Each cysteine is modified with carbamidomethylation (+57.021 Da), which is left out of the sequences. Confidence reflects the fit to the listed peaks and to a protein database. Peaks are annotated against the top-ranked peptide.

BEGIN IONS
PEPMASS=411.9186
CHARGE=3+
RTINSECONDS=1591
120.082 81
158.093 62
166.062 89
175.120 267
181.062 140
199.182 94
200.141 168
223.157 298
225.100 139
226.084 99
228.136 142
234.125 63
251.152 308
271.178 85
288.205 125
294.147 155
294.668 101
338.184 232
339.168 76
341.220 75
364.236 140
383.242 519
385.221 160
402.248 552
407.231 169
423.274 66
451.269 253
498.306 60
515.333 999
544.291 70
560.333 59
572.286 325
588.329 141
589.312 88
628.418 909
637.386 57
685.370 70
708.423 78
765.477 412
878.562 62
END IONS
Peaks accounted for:
y1: 175.120
y2: 288.205
y3: 402.248
y4: 515.333
y5: 628.418
y6: 765.477
y6++: 383.242
y7: 878.562
y1-NH3: 158.093
y2-NH3: 271.178
y3-NH3: 385.221
y4-NH3: 498.306
b2-H2O: 225.100
b2-NH3: 226.084
b3-H2O: 338.184
b3-NH3: 339.168
b4-H2O: 451.269
b5-H2O: 588.329
b5-NH3: 589.312
b5-H2O++: 294.668
int NL-CO: 200.141
int IH-CO: 223.157
int NL: 228.136
int IH: 251.152
int NLI: 341.220
int LIH: 364.236
What it could be:
- QNLIHIINLR | 99%
Modified residues: none
Elemental formula: C55H96N18O14
Calculated mass: 1232.7353 Da
Bonds covered: 7 of 9
Protein's organism: Kuenenia stuttgartiensis
Neutral mass: 1232.734 Da
Residues the ladder does not order: Q1-L3

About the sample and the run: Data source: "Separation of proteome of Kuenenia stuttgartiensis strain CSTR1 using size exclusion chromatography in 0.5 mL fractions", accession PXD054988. In terms of species, the sample is from Candidatus Kuenenia stuttgartensis. The sample: run type: fraction series; strain: CSTR1; material: cell extract; extract: size exclusion fraction F3 (0.5 mL); fraction: F3. Digestion was done with trypsin. The measurements used Orbitrap Fusion as the mass spectrometer and HCD for fragmentation.